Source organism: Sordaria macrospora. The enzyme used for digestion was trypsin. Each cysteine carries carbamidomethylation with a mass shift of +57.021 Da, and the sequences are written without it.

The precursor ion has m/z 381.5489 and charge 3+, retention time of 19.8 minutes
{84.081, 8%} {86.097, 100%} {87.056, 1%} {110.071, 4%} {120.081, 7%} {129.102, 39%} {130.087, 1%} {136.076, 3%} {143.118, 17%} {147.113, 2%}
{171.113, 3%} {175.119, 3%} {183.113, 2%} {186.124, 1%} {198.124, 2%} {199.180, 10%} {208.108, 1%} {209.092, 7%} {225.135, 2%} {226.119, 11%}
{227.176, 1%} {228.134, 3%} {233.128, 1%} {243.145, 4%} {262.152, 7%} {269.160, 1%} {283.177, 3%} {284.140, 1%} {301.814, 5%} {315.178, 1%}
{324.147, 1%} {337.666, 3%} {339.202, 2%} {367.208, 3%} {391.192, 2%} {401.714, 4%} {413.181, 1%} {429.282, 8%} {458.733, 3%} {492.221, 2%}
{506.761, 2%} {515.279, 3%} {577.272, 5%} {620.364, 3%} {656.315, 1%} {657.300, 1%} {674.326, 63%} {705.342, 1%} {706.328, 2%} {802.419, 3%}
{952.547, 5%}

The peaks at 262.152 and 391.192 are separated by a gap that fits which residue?
The separation is 129.040, consistent with glutamate (E) at residue mass 129.043.

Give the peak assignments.
| m/z | ion |
|---|---|
| 175.119 | y1 +R |
| 262.152 | y2 +S |
| 391.192 | y3 +E |
| 577.272 | y4 +W |
| 674.326 | y5 +P |
| 337.666 | y5^2 |
| 802.419 | y6 +K |
| 401.714 | y6^2 |
| 458.733 | y7^2 +N |
| 515.279 | y8^2 +L |
| 227.176 | b2 +IL |
| 656.315 | y5-H2O |
| 657.300 | y5-NH3 |
| 506.761 | y8-NH3^2 |
| 199.180 | a2 |
| 228.134 | int. LN |
| 243.145 | int. NK |
| 284.140 | int. PW |
| 413.181 | int. PWE |
| 84.081 | imm(K-NH3) |
| 86.097 | imm(L/I) |
| 87.056 | imm(N) |

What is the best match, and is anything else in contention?
ILNKPWESR
Confidence: confident

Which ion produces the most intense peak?
The identity of the m/z 86.097 peak is imm(L/I): the immonium ion of leucine or isoleucine.

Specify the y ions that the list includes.
y1, y2, y3, y4, y5, y6, y7 and y8.

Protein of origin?
Glycosyltransferase family 8 protein (SMACR_06656, A0A8S8ZWB6), residues 253 to 261.

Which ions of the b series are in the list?
b2.